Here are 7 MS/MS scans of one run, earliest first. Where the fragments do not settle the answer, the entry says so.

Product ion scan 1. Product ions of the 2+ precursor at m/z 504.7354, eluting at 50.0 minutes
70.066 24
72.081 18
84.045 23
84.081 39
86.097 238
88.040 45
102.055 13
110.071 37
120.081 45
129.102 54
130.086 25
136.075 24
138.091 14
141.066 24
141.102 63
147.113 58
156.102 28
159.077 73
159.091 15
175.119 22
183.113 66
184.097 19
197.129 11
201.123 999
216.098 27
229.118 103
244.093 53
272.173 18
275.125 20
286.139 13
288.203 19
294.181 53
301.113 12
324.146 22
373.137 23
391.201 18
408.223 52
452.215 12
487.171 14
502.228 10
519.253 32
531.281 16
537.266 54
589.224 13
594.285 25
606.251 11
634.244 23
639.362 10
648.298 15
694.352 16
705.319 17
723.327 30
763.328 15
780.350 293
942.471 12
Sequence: DLGE[Carbamidomethyl]ENFK (medium)
Peaks accounted for: {"Imm-E-H2O": 84.045, "Imm-K-NH3": 84.081, "Imm-L/I": 86.097, "a1": 88.040, "Imm-E": 102.055, "Imm-F": 120.081, "y1-H2O": 129.102, "y1-NH3": 130.086, "y1": 147.113, "a2": 201.123, "internal GE[Carbamidomethyl]-CO": 216.098, "b2": 229.118, "internal GE[Carbamidomethyl]": 244.093, "b3": 286.139, "y2": 294.181, "internal GE[Carbamidomethyl]E": 373.137, "y3-NH3": 391.201, "y3": 408.223, "y4-H2O": 519.253, "y4": 537.266, "y5-H2O": 705.319, "y5": 723.327, "y6-NH3": 763.328, "y6": 780.350}

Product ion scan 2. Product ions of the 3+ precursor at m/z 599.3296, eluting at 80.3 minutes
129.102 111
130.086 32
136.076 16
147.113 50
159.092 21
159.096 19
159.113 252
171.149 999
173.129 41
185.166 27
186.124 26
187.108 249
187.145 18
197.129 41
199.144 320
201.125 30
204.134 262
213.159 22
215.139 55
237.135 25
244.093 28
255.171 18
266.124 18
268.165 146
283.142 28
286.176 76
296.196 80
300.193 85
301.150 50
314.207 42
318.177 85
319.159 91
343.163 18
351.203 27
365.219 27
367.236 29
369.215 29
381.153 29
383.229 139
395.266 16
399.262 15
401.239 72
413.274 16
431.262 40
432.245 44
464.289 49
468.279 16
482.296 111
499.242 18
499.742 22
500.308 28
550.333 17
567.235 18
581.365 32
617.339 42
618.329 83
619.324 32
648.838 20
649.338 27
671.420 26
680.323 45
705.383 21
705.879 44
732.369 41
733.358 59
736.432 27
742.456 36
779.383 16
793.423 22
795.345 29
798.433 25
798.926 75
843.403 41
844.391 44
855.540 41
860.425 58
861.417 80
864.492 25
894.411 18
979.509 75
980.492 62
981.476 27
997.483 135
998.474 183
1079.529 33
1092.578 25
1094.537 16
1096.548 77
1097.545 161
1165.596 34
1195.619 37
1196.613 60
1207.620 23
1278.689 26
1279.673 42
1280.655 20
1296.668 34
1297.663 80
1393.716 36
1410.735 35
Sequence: no confident match

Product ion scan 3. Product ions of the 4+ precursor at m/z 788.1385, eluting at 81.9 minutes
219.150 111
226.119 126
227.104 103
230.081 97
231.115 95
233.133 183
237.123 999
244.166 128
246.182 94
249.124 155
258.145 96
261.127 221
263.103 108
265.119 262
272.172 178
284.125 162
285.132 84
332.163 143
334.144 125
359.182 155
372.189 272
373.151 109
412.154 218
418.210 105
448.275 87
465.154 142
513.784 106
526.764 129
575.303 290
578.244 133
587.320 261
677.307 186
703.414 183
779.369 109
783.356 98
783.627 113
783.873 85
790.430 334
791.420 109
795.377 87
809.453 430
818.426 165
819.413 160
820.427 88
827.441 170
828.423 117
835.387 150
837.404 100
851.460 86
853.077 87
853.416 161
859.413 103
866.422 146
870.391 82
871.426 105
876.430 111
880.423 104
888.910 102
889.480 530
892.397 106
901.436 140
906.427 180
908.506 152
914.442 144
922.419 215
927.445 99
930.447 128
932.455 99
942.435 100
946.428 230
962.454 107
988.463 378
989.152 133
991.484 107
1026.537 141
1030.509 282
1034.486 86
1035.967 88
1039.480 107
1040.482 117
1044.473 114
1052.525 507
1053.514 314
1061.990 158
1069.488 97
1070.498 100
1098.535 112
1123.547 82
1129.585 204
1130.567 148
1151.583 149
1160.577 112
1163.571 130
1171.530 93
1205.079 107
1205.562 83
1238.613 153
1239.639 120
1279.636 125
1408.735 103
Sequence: unassigned

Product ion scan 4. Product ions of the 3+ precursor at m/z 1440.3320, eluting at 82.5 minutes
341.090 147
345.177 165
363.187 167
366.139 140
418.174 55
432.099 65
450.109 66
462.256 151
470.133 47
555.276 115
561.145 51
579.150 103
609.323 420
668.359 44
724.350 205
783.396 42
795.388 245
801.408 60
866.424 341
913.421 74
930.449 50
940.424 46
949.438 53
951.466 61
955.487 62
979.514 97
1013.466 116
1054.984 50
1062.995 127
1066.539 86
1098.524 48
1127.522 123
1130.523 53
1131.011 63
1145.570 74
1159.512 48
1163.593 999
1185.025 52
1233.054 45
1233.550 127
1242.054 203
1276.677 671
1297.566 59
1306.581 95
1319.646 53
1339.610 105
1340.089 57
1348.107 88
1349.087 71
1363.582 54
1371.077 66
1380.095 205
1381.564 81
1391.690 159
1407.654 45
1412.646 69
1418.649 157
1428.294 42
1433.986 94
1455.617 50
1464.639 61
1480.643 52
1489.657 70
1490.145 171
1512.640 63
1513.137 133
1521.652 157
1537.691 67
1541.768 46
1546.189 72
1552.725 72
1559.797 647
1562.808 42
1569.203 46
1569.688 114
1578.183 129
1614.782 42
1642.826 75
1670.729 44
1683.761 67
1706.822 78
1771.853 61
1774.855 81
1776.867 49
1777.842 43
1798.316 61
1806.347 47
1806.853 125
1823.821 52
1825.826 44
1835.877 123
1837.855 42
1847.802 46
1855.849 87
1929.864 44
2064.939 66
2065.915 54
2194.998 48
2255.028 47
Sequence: EC[Carbamidomethyl]C[Carbamidomethyl]EKPLLEK[Trimethyl]SHC[Carbamidomethyl]IAEVENDEM[Oxidation]PADLPSLAADFVESK (medium)
Peaks accounted for: {"y3-H2O": 345.177, "y3": 363.187, "internal C[Carbamidomethyl]EK": 418.174, "b3-H2O": 432.099, "b3": 450.109, "y4": 462.256, "internal PSLAAD": 555.276, "b4-H2O": 561.145, "b4": 579.150, "y5": 609.323, "y6": 724.350, "y7": 795.388, "y8": 866.424, "b15++": 949.438, "y9": 979.514, "b17-NH3++": 1054.984, "y10": 1066.539, "y11-H2O": 1145.570, "b9": 1159.512, "y11": 1163.593, "b20-H2O++": 1233.550, "y12": 1276.677, "y13": 1391.690, "b24-H2O++": 1455.617, "b24++": 1464.639, "b25-H2O++": 1513.137, "y15-H2O": 1541.768, "y15": 1559.797, "b26-H2O++": 1569.688, "y16-CH4SO": 1642.826, "b28++": 1670.729, "y16": 1706.822, "b31++": 1798.316, "y32++": 1806.853, "y17": 1835.877, "b32++": 1855.849, "y19": 2064.939, "b18": 2255.028}

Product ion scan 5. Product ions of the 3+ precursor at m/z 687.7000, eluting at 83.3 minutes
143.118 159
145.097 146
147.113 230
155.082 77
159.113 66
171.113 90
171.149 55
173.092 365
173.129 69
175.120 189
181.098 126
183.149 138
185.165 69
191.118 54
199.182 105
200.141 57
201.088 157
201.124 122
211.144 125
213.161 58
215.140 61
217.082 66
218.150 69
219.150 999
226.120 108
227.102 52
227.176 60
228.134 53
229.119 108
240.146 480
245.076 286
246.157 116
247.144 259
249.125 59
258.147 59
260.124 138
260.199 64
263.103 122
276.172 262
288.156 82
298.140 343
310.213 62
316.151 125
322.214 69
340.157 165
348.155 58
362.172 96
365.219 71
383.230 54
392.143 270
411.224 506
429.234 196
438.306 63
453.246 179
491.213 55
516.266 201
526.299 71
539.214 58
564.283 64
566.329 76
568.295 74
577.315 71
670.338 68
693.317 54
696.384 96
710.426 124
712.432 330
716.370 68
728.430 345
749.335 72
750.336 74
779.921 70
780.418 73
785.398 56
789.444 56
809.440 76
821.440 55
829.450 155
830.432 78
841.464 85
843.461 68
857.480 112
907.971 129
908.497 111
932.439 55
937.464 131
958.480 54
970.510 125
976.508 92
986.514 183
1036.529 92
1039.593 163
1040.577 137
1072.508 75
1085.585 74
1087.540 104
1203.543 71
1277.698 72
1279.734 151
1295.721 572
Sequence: VFDEFKPLVEEP[Oxidation]QNLIK (medium)
Peaks accounted for: {"y1": 147.113, "a2": 219.150, "b2": 247.144, "y2": 260.199, "internal PLV": 310.213, "b3": 362.172, "internal FDE": 392.143, "y7++": 429.234, "internal KPLV": 438.306, "b4": 491.213, "internal FDEF": 539.214, "internal PLVEE": 568.295, "y6": 728.430, "y14-H2O++": 841.464, "y7": 857.480, "y15++": 907.971, "b8": 976.508, "y8": 986.514, "y9": 1085.585, "y11-H2O": 1277.698, "y11": 1295.721}

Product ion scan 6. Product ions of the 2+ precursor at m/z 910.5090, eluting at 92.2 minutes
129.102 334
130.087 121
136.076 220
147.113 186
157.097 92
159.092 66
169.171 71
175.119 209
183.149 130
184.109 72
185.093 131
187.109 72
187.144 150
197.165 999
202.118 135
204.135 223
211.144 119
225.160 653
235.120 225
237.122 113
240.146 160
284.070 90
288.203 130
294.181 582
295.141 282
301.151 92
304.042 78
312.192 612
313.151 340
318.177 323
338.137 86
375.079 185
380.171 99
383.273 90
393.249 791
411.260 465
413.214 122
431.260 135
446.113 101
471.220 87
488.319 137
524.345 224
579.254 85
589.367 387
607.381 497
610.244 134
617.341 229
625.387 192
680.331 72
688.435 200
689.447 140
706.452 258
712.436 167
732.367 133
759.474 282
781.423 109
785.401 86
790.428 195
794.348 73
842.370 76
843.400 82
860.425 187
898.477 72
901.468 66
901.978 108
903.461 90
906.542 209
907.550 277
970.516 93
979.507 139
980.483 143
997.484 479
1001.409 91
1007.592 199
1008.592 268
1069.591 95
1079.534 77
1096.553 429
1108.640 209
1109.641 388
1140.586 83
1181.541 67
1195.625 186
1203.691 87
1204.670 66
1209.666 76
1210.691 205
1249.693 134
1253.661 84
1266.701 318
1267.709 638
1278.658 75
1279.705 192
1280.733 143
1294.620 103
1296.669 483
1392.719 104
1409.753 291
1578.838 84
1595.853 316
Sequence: [Delta:H(2)C(2)]-VVSVLTVVHQDWLNGK (fairly high)
Peaks accounted for: {"y1-H2O": 129.102, "y1-NH3": 130.087, "y1": 147.113, "Imm-W": 159.092, "y2-NH3": 187.109, "a2": 197.165, "y2": 204.135, "b2": 225.160, "b3-H2O": 294.181, "y3-NH3": 301.151, "b3": 312.192, "y3": 318.177, "b4-H2O": 393.249, "b4": 411.260, "y4": 431.260, "b5": 524.345, "b6-H2O": 607.381, "y5": 617.341, "b6": 625.387, "b7-H2O": 706.452, "y6": 732.367, "y7-NH3": 843.400, "y7": 860.425, "y8": 997.484, "y9-NH3": 1079.534, "y9": 1096.553, "y10": 1195.625, "y11-H2O": 1278.658, "y11": 1296.669, "y12-NH3": 1392.719, "y12": 1409.753, "y14-NH3": 1578.838, "y14": 1595.853}

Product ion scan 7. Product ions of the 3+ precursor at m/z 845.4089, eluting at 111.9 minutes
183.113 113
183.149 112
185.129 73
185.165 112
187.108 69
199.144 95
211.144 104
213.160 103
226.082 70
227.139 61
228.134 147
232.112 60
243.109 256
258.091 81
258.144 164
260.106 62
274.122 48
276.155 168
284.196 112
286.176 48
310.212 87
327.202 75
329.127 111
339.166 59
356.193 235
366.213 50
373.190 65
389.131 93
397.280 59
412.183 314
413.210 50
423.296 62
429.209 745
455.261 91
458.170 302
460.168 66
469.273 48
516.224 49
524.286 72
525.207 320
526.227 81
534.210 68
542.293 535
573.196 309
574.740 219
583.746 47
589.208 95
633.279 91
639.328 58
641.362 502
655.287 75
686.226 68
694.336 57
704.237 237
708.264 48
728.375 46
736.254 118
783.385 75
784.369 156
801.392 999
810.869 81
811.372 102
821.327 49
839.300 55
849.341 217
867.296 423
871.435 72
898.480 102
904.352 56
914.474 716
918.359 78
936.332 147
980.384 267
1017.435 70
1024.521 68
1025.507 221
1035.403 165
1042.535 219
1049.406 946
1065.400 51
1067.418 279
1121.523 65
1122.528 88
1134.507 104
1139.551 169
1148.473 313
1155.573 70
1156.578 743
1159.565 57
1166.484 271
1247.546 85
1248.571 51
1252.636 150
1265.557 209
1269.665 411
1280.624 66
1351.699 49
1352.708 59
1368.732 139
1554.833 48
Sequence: PMC[Carbamidomethyl]AEDYLSVVLNQLC[Carbamidomethyl]VLH[Oxidation]EK (very low); alternatively MPC[Carbamidomethyl]AEDYLSVVLNQLC[Carbamidomethyl]VLH[Oxidation]EK (very low)
Two adjacent residues could be the other way round.
Peaks accounted for for the leading candidate: {"internal VL-CO": 185.165, "internal SV": 187.108, "internal VV": 199.144, "internal VL": 213.160, "internal LN": 228.134, "internal C[Carbamidomethyl]V-CO": 232.112, "internal NQ": 243.109, "y2-H2O": 258.144, "internal C[Carbamidomethyl]V": 260.106, "internal LC[Carbamidomethyl]": 274.122, "y2": 276.155, "internal SVV": 286.176, "internal VLN": 327.202, "internal LNQ": 356.193, "internal VLH[Oxidation]": 366.213, "internal LC[Carbamidomethyl]V": 373.190, "b3": 389.131, "y3-NH3": 412.183, "y3": 429.209, "internal VLNQ": 455.261, "b4": 460.168, "internal LNQL": 469.273, "internal NQLC[Carbamidomethyl]": 516.224, "y4-H2O": 524.286, "y4": 542.293, "b5": 589.208, "y5": 641.362, "b6-H2O": 686.226, "b6": 704.237, "y6-H2O": 783.385, "y6-NH3": 784.369, "y6": 801.392, "b7": 867.296, "y7": 914.474, "b8": 980.384, "y8-H2O": 1024.521, "y8-NH3": 1025.507, "y8": 1042.535, "b9-H2O": 1049.406, "b9": 1067.418, "b19-NH3++": 1121.523, "y9-NH3": 1139.551, "b10-H2O": 1148.473, "y9": 1156.578, "b10": 1166.484, "b11-H2O": 1247.546, "y10-NH3": 1252.636, "b11": 1265.557, "y10": 1269.665, "y11-NH3": 1351.699, "y11-NH3 iso1": 1352.708, "y11": 1368.732, "y13": 1554.833}

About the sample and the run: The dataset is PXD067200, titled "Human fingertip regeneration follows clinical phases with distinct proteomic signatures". The sample was sourced from Homo sapiens. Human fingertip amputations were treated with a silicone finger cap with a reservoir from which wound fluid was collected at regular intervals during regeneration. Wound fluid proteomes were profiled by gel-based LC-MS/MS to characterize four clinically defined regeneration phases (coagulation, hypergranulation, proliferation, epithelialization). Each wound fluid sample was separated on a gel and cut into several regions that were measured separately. Protease for the digest: trypsin. Instrument used: Q Exactive HF.